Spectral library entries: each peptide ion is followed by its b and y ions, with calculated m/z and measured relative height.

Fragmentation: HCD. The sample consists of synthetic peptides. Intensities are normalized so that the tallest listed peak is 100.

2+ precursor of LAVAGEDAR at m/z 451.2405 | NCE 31
175.119 7 y1
185.128 59 b2
246.156 54 y2
274.127 1 y5(2+)
284.197 14 b3
309.646 1 y6(2+)
355.234 1 b4
359.180 2 y7(2+)
361.183 7 y3
490.226 4 y4
547.247 61 y5
618.284 100 y6
717.353 63 y7
788.390 27 y8

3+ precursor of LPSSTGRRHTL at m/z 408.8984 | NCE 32
132.102 1 y1
211.144 1 b2
233.150 1 y2
370.208 2 y3
420.744 1 y7(2+)
464.260 10 y8(2+)
486.256 1 b5
507.776 68 y9(2+)
526.310 1 y4
547.297 9 b10(2+)
556.302 100 y10(2+)
1014.544 1 y9

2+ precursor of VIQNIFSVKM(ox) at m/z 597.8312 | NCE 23
166.053 31 y1
213.160 65 b2
294.148 65 y2
341.218 39 b3
393.217 13 y3
455.261 16 b4
480.249 38 y4
491.755 75 y8(2+)
548.297 18 y9(2+)
568.345 35 b5
627.317 100 y5
715.414 13 b6
740.401 27 y6
854.444 59 y7
901.514 10 b8
982.503 92 y8

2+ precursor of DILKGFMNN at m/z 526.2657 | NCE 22
133.061 65 y1
229.118 88 b2
247.104 43 y2
342.202 21 b3
378.144 17 y3
403.217 1 b7(2+)
412.210 7 y7(2+)
460.239 6 b8(2+)
468.752 1 y8(2+)
470.297 5 b4
525.213 2 y4
527.319 3 b5
582.234 12 y5
674.387 22 b6
710.329 31 y6
805.428 46 b7
823.413 100 y7
919.471 34 b8

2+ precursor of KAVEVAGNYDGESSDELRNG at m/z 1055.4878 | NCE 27
299.208 25 b3
346.183 12 y3
428.250 36 b4
459.267 20 y4
527.319 57 b5
588.310 33 y5
598.356 44 b6
655.377 15 b7
769.420 21 b8
790.369 15 y7
877.401 28 y8
932.484 16 b9
955.922 13 y18(2+)
960.950 29 b18(2+)
991.440 16 y19(2+)
1047.510 100 b10
1063.465 81 y10
1178.492 35 y11
1233.575 20 b12
1341.555 25 y12
1512.620 26 y14

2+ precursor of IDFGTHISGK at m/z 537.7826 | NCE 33
147.113 21 y1
204.134 16 y2
229.118 74 b2
271.158 2 y5(2+)
291.166 41 y3
321.682 5 y6(2+)
350.193 10 y7(2+)
376.187 3 b3
392.703 1 b7(2+)
404.250 21 y4
423.727 100 y8(2+)
433.208 1 b4
481.241 45 y9(2+)
534.256 1 b5
541.309 28 y5
642.357 19 y6
671.315 24 b6
699.378 71 y7
784.399 6 b7
846.447 90 y8
871.431 3 b8
928.452 2 b9
961.474 89 y9

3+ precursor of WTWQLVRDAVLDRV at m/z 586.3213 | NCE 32
118.086 8 y1
274.187 12 y2
288.134 9 b2
389.214 3 y3
472.270 13 y8(2+)
474.214 5 b3
502.298 8 y4
521.804 17 y9(2+)
543.280 3 b8(2+)
578.346 28 y10(2+)
601.367 6 y5
642.375 52 y11(2+)
672.404 6 y6
735.415 100 y12(2+)
785.939 64 y13(2+)
787.431 5 y7

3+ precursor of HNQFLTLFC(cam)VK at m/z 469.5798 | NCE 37
147.113 18 y1
190.587 2 b3(2+)
246.181 26 y2
252.109 58 b2
264.122 2 b4(2+)
277.144 1 y4(2+)
333.686 1 y5(2+)
371.188 6 b6(2+)
380.168 100 b3
406.212 49 y3
527.236 81 b4
553.280 72 y4
640.320 13 b5
666.364 25 y5
741.368 3 b6
767.412 30 y6
880.496 2 y7

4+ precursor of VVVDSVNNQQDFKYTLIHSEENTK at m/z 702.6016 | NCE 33
147.113 15 y1
199.144 100 b2
248.160 8 y2
298.213 3 b3
362.203 13 y3
422.693 26 y7(2+)
479.235 9 y8(2+)
491.246 11 y4
500.271 3 b5
535.777 4 y9(2+)
586.301 5 y10(2+)
620.289 12 y5
667.833 8 y11(2+)
699.008 4 y17(3+)
707.321 56 y6
731.880 5 y12(2+)
737.022 10 y18(3+)
799.056 4 y20(3+)
805.415 9 y13(2+)
837.398 4 y21(3+)
844.380 68 y7
862.928 11 y14(2+)
926.957 9 y15(2+)
957.464 24 y8
990.987 6 y16(2+)
1048.008 10 y17(2+)
1070.548 15 y9
1105.030 24 y18(2+)
1154.564 4 y19(2+)
1171.595 13 y10
1198.080 4 y20(2+)
1198.570 5 b11
1255.593 4 y21(2+)
1334.659 16 y11
1609.822 3 y13

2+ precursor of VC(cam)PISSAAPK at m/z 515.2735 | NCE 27
147.113 1 y1
244.166 2 y2
260.106 41 b2
315.203 2 y3
385.724 28 y8(2+)
465.739 11 y9(2+)
470.243 1 b4
473.272 1 y5
560.304 7 y6
673.388 3 y7
770.441 100 y8
930.471 1 y9

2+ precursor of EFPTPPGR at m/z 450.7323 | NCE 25
175.119 3 y1
213.627 25 y4(2+)
277.118 9 b2
312.677 100 y6(2+)
329.193 7 y3
374.171 1 b3
386.211 3 y7(2+)
426.246 78 y4
527.294 13 y5
624.346 68 y6
771.415 1 y7

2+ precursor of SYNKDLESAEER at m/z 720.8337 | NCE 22
175.119 15 y1
251.103 17 b2
304.162 12 y2
365.146 14 b3
433.204 4 y3
493.241 17 b4
504.241 5 y4
538.765 20 y9(2+)
591.273 42 y5
595.786 66 y10(2+)
608.267 23 b5
677.318 5 y11(2+)
833.400 37 y7
850.394 21 b7
937.426 3 b8
948.427 100 y8
1076.522 16 y9
1137.506 5 b10
1190.565 10 y10
1266.548 6 b11

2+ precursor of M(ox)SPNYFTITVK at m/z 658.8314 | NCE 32
147.113 49 y1
235.075 88 b2
246.181 16 y2
347.229 41 y3
460.313 20 y4
541.798 81 y9(2+)
561.361 42 y5
585.314 6 y10(2+)
609.234 9 b5
708.429 51 y6
871.492 51 y7
985.535 46 y8
1082.588 100 y9
1169.620 11 y10